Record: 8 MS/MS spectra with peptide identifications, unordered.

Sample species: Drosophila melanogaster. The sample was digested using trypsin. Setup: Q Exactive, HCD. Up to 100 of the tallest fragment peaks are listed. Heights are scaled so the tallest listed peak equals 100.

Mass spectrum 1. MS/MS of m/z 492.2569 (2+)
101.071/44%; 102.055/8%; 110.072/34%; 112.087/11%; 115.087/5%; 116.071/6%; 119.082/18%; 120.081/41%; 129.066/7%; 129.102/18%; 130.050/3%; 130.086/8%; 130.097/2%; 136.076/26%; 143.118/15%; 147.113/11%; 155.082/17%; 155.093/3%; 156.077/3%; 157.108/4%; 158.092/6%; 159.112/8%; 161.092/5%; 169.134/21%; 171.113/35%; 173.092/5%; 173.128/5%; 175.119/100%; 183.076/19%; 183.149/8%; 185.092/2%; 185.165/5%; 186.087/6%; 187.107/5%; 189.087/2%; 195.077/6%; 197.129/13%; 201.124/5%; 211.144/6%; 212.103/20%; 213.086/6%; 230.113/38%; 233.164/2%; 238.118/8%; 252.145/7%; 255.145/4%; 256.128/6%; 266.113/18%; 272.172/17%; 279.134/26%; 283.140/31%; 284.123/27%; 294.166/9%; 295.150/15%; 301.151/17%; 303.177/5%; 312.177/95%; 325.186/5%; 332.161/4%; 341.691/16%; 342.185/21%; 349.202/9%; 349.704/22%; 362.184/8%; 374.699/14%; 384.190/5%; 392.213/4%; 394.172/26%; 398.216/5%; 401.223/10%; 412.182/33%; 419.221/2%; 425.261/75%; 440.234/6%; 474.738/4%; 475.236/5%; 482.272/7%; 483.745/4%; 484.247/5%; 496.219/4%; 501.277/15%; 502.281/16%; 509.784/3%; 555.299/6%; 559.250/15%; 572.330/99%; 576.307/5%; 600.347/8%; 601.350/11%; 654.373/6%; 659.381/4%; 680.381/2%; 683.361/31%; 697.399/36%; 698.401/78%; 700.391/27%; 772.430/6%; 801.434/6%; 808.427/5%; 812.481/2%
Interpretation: [-17.0265]-QATQFIHR (99%)
Elemental formula: C44H66N14O12 | Calculated monoisotopic mass: 982.4985 Da | Mass error: +0.8 ppm | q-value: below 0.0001 | From protein: Purple acid phosphatase (Dmel\CG1637, X2JB52) | Precursor neutral mass: 982.499 Da
Labelled peaks:
ion	m/z
y1	175.12
y2	312.18
y3	425.26
y4	572.33
y5	700.39
y6	801.43
y6²⁺	401.22
b2	183.08
b3	284.12
b4	412.18
b5	559.25
y1-H2O	157.11
y1-NH3	158.09
y2-H2O	294.17
y2-NH3	295.15
y4-NH3	555.30
y5-NH3	683.36
y5-NH3²⁺	342.19
y6-H2O²⁺	392.21
b3-H2O	266.11
b4-H2O	394.17
a2	155.08
a3	256.13
a4	384.19
precursor-NH3²⁺	483.75
int(AT)	173.09
int(TQ-H2O)	212.10
int(TQ)	230.11
int(ATQ-H2O)	283.14
int(ATQ)	301.15
int(FIH)	398.22
imm Q	101.07
imm H	110.07
imm R-NH3	112.09
imm F	120.08
precursor-NH3²⁺ isotope	484.25

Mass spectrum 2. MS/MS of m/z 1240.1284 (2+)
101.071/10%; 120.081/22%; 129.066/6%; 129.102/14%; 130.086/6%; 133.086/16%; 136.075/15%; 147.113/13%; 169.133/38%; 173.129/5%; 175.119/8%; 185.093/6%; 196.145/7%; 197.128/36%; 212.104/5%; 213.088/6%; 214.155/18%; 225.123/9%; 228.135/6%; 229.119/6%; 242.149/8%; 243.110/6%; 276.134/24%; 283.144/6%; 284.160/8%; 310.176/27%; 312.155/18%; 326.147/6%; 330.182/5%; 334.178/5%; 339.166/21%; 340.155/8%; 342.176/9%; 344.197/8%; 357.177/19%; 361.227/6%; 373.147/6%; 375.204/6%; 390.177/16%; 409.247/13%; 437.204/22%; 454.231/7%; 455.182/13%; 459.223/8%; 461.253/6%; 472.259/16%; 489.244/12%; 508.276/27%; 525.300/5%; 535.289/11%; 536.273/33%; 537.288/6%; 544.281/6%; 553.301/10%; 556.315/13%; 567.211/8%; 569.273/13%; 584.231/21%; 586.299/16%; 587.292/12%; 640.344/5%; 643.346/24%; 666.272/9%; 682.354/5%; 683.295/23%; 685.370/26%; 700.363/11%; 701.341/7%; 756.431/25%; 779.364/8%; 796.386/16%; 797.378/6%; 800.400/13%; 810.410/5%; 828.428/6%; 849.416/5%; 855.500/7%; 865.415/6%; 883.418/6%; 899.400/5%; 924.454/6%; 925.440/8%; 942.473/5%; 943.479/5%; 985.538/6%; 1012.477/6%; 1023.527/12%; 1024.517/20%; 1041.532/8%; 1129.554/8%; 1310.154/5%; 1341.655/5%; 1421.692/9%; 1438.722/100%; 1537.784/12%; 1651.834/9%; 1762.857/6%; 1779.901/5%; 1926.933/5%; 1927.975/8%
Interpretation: QIDPVFQNVPNNEEVLSFVYK (99%)
Elemental formula: C114H171N27O35 | Calculated monoisotopic mass: 2478.2431 Da | Mass error: -0.3 ppm | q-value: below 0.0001 | Precursor neutral mass: 2478.242 Da
Labelled peaks:
ion	m/z
y1	147.11
y2	310.18
y3	409.25
y4	556.32
y5	643.35
y6	756.43
y7	855.50
y11	1341.66
y12	1438.72
y13	1537.78
y14	1651.83
y15	1779.90
y16	1926.93
b2	242.15
b3	357.18
b4	454.23
b5	553.30
b6	700.36
b7	828.43
b8	942.47
b9	1041.53
y1-H2O	129.10
y1-NH3	130.09
y12-NH3	1421.69
y15-NH3	1762.86
b2-NH3	225.12
b3-H2O	339.17
b3-NH3	340.16
b4-NH3	437.20
b5-H2O	535.29
b5-NH3	536.27
b6-H2O	682.35
b7-H2O	810.41
b8-H2O	924.45
b8-NH3	925.44
b9-H2O	1023.53
b9-NH3	1024.52
a1	101.07
a2	214.16
a5	525.30
int(PV-CO)	169.13
int(DP-CO)	185.09
int(PV)	197.13
int(PN)	212.10
int(DP)	213.09
int(ID)	229.12
int(QN)	243.11
int(FQ)	276.13
int(DPV)	312.16
int(PNN)	326.15
int(SFV)	334.18
int(QNV)	342.18
int(PVF)	344.20
int(VFQ)	375.20
int(FQN)	390.18
int(DPVF)	459.22
int(PVFQ)	472.26
int(VFQN)	489.24
int(PNNEE)	584.23
int(PVFQN)	586.30
int(PNNEEV)	683.30
int(PVFQNV)	685.37
imm F	120.08
imm Y	136.08
b8 isotope	943.48

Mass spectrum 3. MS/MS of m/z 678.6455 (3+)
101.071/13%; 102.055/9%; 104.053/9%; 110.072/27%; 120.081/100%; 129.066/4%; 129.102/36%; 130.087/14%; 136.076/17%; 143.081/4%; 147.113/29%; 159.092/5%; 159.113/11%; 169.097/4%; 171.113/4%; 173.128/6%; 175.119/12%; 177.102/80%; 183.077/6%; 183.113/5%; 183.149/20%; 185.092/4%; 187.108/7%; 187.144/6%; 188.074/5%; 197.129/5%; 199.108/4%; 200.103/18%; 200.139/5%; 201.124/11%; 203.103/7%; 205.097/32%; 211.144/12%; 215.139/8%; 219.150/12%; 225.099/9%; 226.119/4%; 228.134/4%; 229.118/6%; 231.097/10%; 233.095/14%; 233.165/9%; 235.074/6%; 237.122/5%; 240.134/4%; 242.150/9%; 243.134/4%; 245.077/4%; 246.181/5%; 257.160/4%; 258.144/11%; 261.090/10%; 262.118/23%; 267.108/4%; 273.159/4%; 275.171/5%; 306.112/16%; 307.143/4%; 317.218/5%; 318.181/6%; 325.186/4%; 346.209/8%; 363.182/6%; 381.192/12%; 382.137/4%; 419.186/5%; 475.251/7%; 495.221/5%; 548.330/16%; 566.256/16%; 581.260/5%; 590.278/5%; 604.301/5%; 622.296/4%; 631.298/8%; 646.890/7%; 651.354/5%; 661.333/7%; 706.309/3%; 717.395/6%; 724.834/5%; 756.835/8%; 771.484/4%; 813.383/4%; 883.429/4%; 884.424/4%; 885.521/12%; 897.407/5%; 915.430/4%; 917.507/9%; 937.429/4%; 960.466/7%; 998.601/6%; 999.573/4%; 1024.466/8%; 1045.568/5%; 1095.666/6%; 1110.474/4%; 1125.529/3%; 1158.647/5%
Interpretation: GFGFITYSHSSM[+15.9949]IDEAQK (99%)
Elemental formula: C90H132N22O30S | Calculated monoisotopic mass: 2032.9200 Da | Mass error: -2.6 ppm | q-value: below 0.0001 | Precursor neutral mass: 2032.915 Da
Labelled peaks:
ion	m/z
y1	147.11
y2	275.17
y3	346.21
y4	475.25
y5	590.28
y8	937.43
y9	1024.47
y10²⁺	581.26
y12²⁺	706.31
y13²⁺	756.84
y14²⁺	813.38
y16²⁺	915.43
b2	205.10
b3	262.12
y1-H2O	129.10
y1-NH3	130.09
y2-H2O	257.16
y2-NH3	258.14
y9-CH4SO	960.47
y13-CH4SO²⁺	724.83
y16-CH4SO²⁺	883.43
a2	177.10
int(IT-CO)	187.14
int(IT-H2O)	197.13
int(AQ)	200.10
int(ID-CO)	201.12
int(IT)	215.14
int(SH)	225.10
int(ID)	229.12
int(SM[+15.9949])	235.07
int(DE)	245.08
int(GFI)	318.18
imm Q	101.07
imm E	102.06
imm M	104.05
imm H	110.07
imm F	120.08
imm Y	136.08

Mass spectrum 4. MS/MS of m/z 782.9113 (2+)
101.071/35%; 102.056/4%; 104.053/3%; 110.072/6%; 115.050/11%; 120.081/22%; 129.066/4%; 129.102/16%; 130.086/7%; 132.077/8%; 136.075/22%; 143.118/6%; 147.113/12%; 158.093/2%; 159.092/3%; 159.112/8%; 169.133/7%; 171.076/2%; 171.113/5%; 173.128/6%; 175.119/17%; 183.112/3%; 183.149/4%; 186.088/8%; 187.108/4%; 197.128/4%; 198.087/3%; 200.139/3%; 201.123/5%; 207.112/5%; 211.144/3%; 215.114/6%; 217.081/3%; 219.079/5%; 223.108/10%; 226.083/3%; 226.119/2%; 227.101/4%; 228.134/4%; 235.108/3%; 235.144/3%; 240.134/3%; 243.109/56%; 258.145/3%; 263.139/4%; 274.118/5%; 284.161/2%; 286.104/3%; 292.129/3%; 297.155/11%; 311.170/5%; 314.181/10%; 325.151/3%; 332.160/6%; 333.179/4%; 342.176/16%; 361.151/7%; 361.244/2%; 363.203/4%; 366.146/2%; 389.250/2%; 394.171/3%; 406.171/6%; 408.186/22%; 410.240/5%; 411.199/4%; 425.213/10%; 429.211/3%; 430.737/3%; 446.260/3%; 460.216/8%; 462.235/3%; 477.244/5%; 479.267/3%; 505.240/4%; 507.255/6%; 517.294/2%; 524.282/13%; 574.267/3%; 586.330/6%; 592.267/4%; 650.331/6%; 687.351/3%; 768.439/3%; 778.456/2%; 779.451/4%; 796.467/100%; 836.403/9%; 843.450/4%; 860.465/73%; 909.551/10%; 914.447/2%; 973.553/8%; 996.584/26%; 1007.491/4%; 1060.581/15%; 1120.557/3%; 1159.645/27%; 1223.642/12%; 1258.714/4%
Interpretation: GGQVYSIPLGGM[+15.9949]LTR (99%)
Elemental formula: C68H113N19O21S | Calculated monoisotopic mass: 1563.8079 Da | Mass error: +0.1 ppm | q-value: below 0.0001 | From protein: Proteasome subunit beta (Prosbeta1, Q95SA6) | Precursor neutral mass: 1563.808 Da
Labelled peaks:
ion	m/z
y1	175.12
y3	389.25
y6	650.33
y8	860.47
y8²⁺	430.74
y9	973.55
y10	1060.58
y11	1223.64
b2	115.05
b3	243.11
b4	342.18
b5	505.24
b6	592.27
y1-NH3	158.09
y6-CH4SO	586.33
y8-CH4SO	796.47
y9-CH4SO	909.55
y10-CH4SO	996.58
y11-CH4SO	1159.65
y12-CH4SO	1258.71
b3-NH3	226.08
b4-NH3	325.15
b6-H2O	574.27
b7-H2O	687.35
a3	215.11
a4	314.18
a5	477.24
int(LGG)	228.13
imm Q	101.07
imm M	104.05
imm Y	136.08

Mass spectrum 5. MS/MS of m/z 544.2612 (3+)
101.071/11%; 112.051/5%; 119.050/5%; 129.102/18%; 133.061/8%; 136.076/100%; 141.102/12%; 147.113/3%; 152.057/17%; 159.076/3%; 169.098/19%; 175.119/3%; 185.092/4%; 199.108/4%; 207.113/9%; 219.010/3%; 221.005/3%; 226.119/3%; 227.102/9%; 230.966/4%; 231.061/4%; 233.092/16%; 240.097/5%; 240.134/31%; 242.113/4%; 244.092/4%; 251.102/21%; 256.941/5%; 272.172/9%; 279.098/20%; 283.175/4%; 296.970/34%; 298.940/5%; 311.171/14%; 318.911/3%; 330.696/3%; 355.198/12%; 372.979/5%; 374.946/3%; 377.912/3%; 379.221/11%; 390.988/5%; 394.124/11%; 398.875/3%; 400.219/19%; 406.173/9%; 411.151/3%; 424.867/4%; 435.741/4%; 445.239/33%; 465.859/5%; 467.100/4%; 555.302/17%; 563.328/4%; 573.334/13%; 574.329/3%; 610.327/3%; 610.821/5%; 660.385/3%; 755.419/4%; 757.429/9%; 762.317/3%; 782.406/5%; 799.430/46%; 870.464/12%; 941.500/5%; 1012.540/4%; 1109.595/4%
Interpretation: YDDQPAAAPEKPSNK (99%)
Elemental formula: C70H107N19O26 | Calculated monoisotopic mass: 1629.7635 Da | Mass error: -1.0 ppm | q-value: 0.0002 | Precursor neutral mass: 1629.762 Da
Labelled peaks:
ion	m/z
y1	147.11
y4	445.24
y5	573.33
y7	799.43
y7²⁺	400.22
y8	870.46
y8²⁺	435.74
y9	941.50
y10	1012.54
y11	1109.60
y11²⁺	555.30
b2	279.10
b3	394.12
y1-H2O	129.10
y7-NH3	782.41
y12-H2O²⁺	610.33
y12-NH3²⁺	610.82
a2	251.10
int(PA-CO)	141.10
int(PA)	169.10
int(PS)	185.09
int(PE-CO)	199.11
int(QP)	226.12
int(PE)	227.10
int(DD)	231.06
int(PAA)	240.13
int(DQ)	244.09
int(PAAA)	311.17
int(PEK)	355.20
imm Q	101.07
imm Y	136.08

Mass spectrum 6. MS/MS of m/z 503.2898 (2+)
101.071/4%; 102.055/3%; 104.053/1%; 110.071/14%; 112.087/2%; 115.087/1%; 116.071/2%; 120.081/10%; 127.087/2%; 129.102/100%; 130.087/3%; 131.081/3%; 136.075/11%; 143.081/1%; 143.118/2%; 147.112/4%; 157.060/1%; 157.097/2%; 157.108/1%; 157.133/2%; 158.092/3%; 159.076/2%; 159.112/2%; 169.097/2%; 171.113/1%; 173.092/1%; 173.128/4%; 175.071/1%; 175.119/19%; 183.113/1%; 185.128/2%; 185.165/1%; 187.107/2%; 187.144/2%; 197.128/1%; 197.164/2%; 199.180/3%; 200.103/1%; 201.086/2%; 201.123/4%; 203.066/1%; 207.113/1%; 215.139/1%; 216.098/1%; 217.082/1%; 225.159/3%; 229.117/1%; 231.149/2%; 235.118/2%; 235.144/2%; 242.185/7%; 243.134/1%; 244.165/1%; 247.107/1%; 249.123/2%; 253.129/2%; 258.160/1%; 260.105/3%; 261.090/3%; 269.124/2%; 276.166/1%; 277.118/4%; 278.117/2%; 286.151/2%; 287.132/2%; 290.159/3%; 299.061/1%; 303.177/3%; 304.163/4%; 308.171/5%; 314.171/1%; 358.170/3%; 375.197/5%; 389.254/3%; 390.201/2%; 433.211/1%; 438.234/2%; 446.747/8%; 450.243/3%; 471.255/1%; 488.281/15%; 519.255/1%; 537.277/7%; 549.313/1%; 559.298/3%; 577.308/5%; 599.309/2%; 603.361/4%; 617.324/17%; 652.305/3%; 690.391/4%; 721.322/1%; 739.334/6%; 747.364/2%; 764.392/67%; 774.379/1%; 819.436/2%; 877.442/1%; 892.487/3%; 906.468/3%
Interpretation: LKFELAER (99%)
Elemental formula: C46H76N12O13 | Calculated monoisotopic mass: 1004.5655 Da | Mass error: -0.4 ppm | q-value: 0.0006 | Precursor neutral mass: 1004.565 Da
Labelled peaks:
ion	m/z
y1	175.12
y2	304.16
y3	375.20
y4	488.28
y5	617.32
y6	764.39
y7	892.49
y7²⁺	446.75
b2	242.19
b3	389.25
y1-H2O	157.11
y1-NH3	158.09
y2-H2O	286.15
y2-NH3	287.13
y3-NH3	358.17
y4-NH3	471.26
y5-H2O	599.31
y6-NH3	747.36
y7-NH3²⁺	438.23
b2-NH3	225.16
int(ELA)	314.17
int(FEL)	390.20
imm E	102.06
imm R-NH3	112.09
imm F	120.08

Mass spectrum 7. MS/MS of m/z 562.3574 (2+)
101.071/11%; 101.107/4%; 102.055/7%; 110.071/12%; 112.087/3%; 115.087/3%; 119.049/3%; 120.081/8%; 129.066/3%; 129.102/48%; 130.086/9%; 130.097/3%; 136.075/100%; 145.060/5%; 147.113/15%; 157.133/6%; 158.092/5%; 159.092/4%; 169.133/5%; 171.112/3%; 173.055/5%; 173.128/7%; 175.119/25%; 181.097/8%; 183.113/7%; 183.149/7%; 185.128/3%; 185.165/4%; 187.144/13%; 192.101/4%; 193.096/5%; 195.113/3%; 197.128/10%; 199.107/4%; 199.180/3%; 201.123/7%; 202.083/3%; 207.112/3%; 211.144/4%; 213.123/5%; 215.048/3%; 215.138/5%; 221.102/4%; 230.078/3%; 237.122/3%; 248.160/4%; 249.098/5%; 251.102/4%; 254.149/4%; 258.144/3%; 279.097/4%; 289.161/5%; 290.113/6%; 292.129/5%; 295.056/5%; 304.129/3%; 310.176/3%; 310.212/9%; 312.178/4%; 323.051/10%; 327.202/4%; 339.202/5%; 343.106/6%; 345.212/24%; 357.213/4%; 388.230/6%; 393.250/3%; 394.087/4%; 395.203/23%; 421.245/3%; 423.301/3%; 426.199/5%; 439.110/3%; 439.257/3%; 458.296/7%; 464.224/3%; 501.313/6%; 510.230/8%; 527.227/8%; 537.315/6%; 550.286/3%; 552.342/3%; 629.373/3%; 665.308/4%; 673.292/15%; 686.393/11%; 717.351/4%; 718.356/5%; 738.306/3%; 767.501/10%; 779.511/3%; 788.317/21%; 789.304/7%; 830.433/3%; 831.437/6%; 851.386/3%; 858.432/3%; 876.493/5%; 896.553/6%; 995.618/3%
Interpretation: KVEPVILPTK (90%)
Elemental formula: C53H94N12O14 | Calculated monoisotopic mass: 1122.7012 Da | Mass error: -0.9 ppm | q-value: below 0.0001 | From protein: Mitochondrial ribosomal protein S34 (mRpS34, Q9VV39) | Precursor neutral mass: 1122.700 Da
Labelled peaks:
ion	m/z
y1	147.11
y2	248.16
y3	345.21
y4	458.30
y7	767.50
y9	995.62
b3	357.21
y1-H2O	129.10
y1-NH3	130.09
y3-H2O	327.20
b2-NH3	211.14
b3-H2O	339.20
a1	101.11
imm E	102.06

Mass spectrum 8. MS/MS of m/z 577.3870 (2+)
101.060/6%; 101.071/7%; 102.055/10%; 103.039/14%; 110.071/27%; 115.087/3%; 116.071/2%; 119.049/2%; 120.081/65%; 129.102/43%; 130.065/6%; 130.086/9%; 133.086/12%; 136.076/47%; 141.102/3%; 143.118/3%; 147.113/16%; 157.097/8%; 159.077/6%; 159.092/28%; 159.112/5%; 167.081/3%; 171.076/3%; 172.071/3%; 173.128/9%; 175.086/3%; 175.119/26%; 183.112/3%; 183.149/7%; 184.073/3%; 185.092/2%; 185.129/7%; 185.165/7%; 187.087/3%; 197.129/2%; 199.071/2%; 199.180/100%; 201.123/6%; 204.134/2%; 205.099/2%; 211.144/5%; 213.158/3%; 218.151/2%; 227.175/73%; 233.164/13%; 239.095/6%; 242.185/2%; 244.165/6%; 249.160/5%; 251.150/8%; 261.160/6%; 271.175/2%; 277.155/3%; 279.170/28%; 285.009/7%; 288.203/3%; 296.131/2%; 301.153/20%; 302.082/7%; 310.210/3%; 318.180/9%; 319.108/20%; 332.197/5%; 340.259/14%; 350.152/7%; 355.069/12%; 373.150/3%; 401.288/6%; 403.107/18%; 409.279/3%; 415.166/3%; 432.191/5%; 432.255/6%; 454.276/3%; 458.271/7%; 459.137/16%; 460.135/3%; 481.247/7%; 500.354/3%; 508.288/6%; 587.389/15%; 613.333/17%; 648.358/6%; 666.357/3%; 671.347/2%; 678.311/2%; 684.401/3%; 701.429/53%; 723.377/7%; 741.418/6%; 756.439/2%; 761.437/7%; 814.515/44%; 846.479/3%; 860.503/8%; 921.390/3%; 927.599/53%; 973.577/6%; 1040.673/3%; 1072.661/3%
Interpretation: LLLLNSVLLR (99%)
Elemental formula: C54H100N14O13 | Calculated monoisotopic mass: 1152.7594 Da | Mass error: +0.0 ppm | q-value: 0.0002 | From protein: Pre-mRNA-splicing factor syf1 homolog (fand, A1Z9G2) | Precursor neutral mass: 1152.759 Da
Labelled peaks:
ion	m/z
y1	175.12
y2	288.20
y3	401.29
y4	500.35
y5	587.39
y6	701.43
y7	814.52
y8	927.60
y9	1040.67
b2	227.18
b3	340.26
y2-NH3	271.18
y6-NH3	684.40
a2	199.18